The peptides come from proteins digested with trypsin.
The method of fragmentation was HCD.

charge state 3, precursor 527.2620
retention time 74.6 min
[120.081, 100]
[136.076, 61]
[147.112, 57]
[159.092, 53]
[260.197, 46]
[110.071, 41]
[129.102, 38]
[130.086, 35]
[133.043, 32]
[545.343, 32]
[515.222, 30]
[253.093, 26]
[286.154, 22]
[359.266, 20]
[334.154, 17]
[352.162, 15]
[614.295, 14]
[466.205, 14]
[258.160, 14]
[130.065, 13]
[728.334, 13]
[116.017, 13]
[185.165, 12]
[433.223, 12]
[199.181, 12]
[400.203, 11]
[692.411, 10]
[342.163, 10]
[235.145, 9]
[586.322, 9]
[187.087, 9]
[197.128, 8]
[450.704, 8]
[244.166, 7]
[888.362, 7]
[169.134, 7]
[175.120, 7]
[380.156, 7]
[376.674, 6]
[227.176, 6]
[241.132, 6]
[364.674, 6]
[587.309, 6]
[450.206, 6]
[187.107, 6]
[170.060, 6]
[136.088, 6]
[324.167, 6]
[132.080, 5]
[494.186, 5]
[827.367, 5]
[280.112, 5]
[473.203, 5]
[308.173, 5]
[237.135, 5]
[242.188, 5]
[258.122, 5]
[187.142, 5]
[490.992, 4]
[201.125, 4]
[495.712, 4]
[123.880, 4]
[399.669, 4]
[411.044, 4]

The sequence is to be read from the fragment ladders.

A neutral mass of 1578.764 Da follows from the precursor at m/z 527.2620 with charge 3+.

y series, read from the C-terminus, beginning at water plus a proton (19.018):
y1 147.112: +128.094 = K
y2 260.197: +113.085 = L/I
y3 359.266: +99.069 = V
y4 545.343: +186.077 = W
y5 692.411: +147.068 = F
Last y -> MH+ (whole peptide): 887.36 = an unread stretch

b ladder (N-terminus first), start = proton (1.007):
b? 400.203: +399.196 = an unread stretch
b? 515.222: +115.019 = D
b? 614.295: +99.073 = V
b? 728.334: +114.039 = N
b? 888.362: +160.028 = C(+57.02)

That gives (399.196 Da)DVNC(+57.02)FWVLK; these steps do not settle the rest. Leu and Ile weigh the same, so both are written L.

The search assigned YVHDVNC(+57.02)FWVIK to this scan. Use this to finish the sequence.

YVH weighs 399.191, for the gap of 399.196.
Peptide mass: 1578.765 Da (calculated).

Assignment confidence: 0.99
Peak annotations:
- 110.071: immonium H
- 120.081: immonium F
- 129.102: y1-H2O
- 130.086: y1-NH3
- 133.043: immonium C(cam)
- 136.076: immonium Y
- 147.112: y1
- 159.092: immonium W
- 235.145: a2
- 237.135: int(VH)
- 253.093: int(HD)
- 258.160: int(WV-CO)
- 260.197: y2
- 286.154: int(WV)
- 334.154: int(FW)
- 352.162: int(VHD)
- 359.266: y3
- 364.674: b6++
- 400.203: b3
- 433.223: int(FWV)
- 466.205: int(HDVN)
- 494.186: int(C(+57.02)FW)
- 515.222: b4
- 545.343: y4
- 614.295: b5
- 692.411: y5
- 728.334: b6
- 888.362: b7